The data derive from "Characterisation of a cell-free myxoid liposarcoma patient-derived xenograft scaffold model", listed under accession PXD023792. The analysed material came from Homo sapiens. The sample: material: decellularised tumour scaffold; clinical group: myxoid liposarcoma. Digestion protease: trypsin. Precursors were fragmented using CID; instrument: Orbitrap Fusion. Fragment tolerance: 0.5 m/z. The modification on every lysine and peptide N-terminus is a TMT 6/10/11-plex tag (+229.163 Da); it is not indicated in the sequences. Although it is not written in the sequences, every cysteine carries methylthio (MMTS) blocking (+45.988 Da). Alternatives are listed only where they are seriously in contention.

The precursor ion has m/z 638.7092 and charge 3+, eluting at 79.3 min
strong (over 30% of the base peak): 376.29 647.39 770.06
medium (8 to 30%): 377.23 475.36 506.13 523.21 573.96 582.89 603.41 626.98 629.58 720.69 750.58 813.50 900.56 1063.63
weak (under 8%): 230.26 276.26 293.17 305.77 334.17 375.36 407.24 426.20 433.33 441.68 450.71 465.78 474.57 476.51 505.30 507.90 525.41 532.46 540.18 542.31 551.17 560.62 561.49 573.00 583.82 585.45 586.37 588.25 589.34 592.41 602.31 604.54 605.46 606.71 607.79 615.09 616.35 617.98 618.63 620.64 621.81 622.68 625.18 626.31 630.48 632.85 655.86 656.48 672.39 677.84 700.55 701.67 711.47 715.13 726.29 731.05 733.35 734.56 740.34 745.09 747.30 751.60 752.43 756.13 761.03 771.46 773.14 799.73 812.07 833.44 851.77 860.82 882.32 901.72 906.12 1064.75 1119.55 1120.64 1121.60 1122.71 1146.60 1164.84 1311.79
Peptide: LSGNVLSYTFQVK, confident, 99%
Modified residues: only the fixed ones | Elemental formula: C83[13C]8H146N18[15N]2O24 | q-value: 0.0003 | From protein: Complement component C7 (C7, P10643) | Position in protein: 179-191 | Organism: Homo sapiens
Peak identities: y1 376.29 | y1 isotope 377.23 | b6 2+ 407.24 | y2 475.36 | y2 isotope 476.51 | y6 2+ 507.90 | b8-H2O 2+ 523.21 | b9-H2O 2+ 573.96 | b9 2+ 582.89 | y3-H2O 585.45 | y3-NH3 586.37 | y3 603.41 | y3 isotope 604.54 | y8 2+ 607.79 | b10-H2O 2+ 647.39 | b10 2+ 656.48 | b5 700.55 | b5 isotope 701.67 | b11 2+ 720.69 | y4 750.58 | y4 isotope 751.60 | b12 2+ 770.06 | b6 813.50 | b7 900.56 | b7 isotope 901.72 | b8 1063.63 | b8 isotope 1064.75